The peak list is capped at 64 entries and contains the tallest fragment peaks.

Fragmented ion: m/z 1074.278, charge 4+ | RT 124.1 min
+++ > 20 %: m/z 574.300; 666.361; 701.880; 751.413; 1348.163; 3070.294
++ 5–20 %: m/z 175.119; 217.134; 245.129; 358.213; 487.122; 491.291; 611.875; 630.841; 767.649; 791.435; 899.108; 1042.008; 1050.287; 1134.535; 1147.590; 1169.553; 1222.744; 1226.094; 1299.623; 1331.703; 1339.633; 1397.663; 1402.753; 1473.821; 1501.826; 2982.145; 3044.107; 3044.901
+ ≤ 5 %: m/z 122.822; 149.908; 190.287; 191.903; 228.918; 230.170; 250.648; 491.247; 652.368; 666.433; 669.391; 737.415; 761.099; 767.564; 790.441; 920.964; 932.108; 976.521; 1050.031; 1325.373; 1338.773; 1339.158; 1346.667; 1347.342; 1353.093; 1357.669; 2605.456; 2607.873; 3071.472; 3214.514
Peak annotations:
y1	175.119
internal-PF-CO	217.134
internal-PF	245.129
y7-H2O(2+)	358.213
b7(2+)	574.300
y9(2+)	611.875
b8(2+)	630.841
b9(2+)	666.361
y10(2+)	669.391
b10(2+)	701.880
b11(2+)	751.413
y8	790.441
y16(2+)	1042.008
b7	1147.590
y19-H3PO4(2+)	1169.553
y9	1222.744
y20-H3PO4(2+)	1226.094
y21-H3PO4(2+)	1299.623
b9	1331.703
y22-H3PO4(2+)	1348.163
b10	1402.753
a11	1473.821
b11	1501.826
Candidate: [+304.2071]-IRAEEEDLAAVPFLAS[+79.9663]DNEEEEDDK[+304.2071]GSTGSLIR (0.90)
Monoisotopic mass: 4293.0823 Da | Share of listed intensity explained: 63% | Bonds covered: 10 of 32 | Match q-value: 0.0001 | Measured neutral mass: 4293.083 Da | Order not fixed by the main ion series: I1-D7, P12-D17, N18-D23, G26-I32

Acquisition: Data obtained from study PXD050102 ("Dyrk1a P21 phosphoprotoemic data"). The biological material was derived from Mus musculus. Sample conditions: material: whole brain; time: postnatal day 21; extract: phosphopeptide immunoaffinity enrichment. Protease for the digest: trypsin. Instrument: Orbitrap Fusion (fragmentation by HCD).